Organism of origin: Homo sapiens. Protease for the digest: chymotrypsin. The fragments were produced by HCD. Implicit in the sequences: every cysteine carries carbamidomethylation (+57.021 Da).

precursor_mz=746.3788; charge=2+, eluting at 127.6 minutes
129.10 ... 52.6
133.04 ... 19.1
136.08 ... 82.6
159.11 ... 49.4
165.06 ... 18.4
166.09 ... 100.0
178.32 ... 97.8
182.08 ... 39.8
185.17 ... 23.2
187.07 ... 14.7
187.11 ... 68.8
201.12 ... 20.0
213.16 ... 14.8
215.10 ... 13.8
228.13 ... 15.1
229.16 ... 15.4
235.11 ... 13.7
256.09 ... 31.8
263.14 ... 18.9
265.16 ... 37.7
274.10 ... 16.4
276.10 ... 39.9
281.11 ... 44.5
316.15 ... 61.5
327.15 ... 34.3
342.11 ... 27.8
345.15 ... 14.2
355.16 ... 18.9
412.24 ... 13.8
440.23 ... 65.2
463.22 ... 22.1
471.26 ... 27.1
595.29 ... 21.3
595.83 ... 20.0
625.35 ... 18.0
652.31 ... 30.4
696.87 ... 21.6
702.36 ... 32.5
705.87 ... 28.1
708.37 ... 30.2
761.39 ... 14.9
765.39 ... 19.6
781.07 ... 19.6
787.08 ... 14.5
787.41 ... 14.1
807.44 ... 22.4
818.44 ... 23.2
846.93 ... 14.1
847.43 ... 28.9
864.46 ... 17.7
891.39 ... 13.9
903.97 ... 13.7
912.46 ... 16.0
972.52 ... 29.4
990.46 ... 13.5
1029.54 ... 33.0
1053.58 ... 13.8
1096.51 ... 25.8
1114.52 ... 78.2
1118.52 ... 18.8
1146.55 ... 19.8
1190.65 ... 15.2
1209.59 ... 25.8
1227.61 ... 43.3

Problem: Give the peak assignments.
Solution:
- 159.11: a2
- 166.09: y1
- 187.11: b2
- 265.16: y2
- 316.15: b3
- 463.22: b4
- 818.44: y8
- 972.52: y10
- 1029.54: y11
- 1096.51: b12-H2O
- 1114.52: b12
- 1209.59: b13-H2O
- 1227.61: b13

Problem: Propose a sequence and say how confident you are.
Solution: SVEFGPGPGTGQLVF
Match confidence: confident, 99%

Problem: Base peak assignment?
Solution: That peak, m/z 166.09, is y1: the last residue (F), charge 1+.

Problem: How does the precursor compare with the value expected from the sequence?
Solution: Calculated m/z: 746.3775; error: +1.7 ppm.

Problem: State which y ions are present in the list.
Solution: y1, y2, y8, y10 and y11.

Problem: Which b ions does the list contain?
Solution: b2, b3, b4, b12 and b13.